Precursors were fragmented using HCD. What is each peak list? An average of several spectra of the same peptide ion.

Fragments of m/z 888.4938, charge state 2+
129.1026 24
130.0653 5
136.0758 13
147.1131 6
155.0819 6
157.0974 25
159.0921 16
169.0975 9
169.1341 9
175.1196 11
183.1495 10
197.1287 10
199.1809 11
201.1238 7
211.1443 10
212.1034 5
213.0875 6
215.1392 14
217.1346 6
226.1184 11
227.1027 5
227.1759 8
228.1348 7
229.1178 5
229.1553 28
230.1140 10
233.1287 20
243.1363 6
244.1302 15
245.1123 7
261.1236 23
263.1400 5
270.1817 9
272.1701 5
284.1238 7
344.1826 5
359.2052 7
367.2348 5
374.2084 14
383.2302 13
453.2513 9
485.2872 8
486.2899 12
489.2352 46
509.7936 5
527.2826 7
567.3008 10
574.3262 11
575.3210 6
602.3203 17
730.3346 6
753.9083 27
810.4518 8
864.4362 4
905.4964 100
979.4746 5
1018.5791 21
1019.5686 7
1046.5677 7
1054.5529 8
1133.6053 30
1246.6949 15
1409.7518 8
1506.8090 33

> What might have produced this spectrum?
[+43.0058]-ILPYLDIPLQHASPR, probability 99%

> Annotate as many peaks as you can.
m/z 175.1196: y1+
m/z 272.1701: y2+
m/z 359.2052: y3+
m/z 567.3008: y5+
m/z 905.4964: y8+
m/z 453.2513: y8++
m/z 1018.5791: y9+
m/z 509.7936: y9++
m/z 1133.6053: y10+
m/z 1246.6949: y11+
m/z 1409.7518: y12+
m/z 1506.8090: y13+
m/z 753.9083: y13++
m/z 810.4518: y14++
m/z 157.0974: b1+
m/z 270.1817: b2+
m/z 367.2348: b3+
m/z 129.1026: a1+
m/z 183.1495: int(LP-CO)
m/z 201.1238: int(LD-CO)
m/z 211.1443: int(LP)
m/z 229.1178: int(LD)
m/z 233.1287: int(PY-CO)
m/z 261.1236: int(PY)
m/z 374.2084: int(LPY)
m/z 489.2352: int(PYLD)
m/z 602.3203: int(PYLDI)
m/z 136.0758: Imm-Y
m/z 1019.5686: y9+ isotope